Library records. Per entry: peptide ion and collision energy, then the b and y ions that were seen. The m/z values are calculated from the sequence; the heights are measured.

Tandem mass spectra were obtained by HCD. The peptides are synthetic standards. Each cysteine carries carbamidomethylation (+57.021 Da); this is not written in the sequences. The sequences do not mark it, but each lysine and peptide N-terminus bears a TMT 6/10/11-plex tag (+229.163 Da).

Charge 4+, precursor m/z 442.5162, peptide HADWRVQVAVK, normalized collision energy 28
184.118	3 [b_1^2]
219.637	2 [b_2^2]
238.176	6 [y_2^2]
277.150	10 [b_3^2]
367.229	11 [b_1]
374.872	82 [b_7^3]
376.276	100 [y_1]
407.895	23 [b_8^3]
431.574	10 [b_9^3]
448.240	3 [b_5^2]
475.344	81 [y_2]
497.775	5 [b_6^2]
514.843	1 [y_7^2]
546.381	28 [y_3]
553.293	18 [b_3]
561.804	95 [b_7^2]
607.882	13 [y_8^2]
611.338	72 [b_8^2]
645.450	3 [y_4]
646.857	56 [b_9^2]
665.396	6 [y_9^2]
700.914	2 [y_10^2]

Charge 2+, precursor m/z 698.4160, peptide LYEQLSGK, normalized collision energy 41
343.254	100 [b_1]
376.276	27 [y_1]
433.297	43 [y_2]
506.318	47 [b_2]
520.329	74 [y_3]
633.413	40 [y_4]
635.360	68 [b_3]
761.472	27 [y_5]
763.419	67 [b_4]
876.503	27 [b_5]
890.514	24 [y_6]
963.535	14 [b_6]
1020.556	5 [b_7]
1053.578	35 [y_7]

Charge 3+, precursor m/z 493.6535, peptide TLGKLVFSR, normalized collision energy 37
175.119	56 [y_1]
262.151	7 [y_2]
331.218	19 [b_1]
409.219	11 [y_3]
429.794	51 [b_4^2]
444.302	10 [b_2]
486.336	97 [b_5^2]
501.323	5 [b_3]
508.288	10 [y_4]
518.329	29 [y_7^2]
535.871	100 [b_6^2]
574.871	36 [y_8^2]
609.405	50 [b_7^2]
621.372	10 [y_5]
652.921	57 [b_8^2]
1035.651	3 [y_7]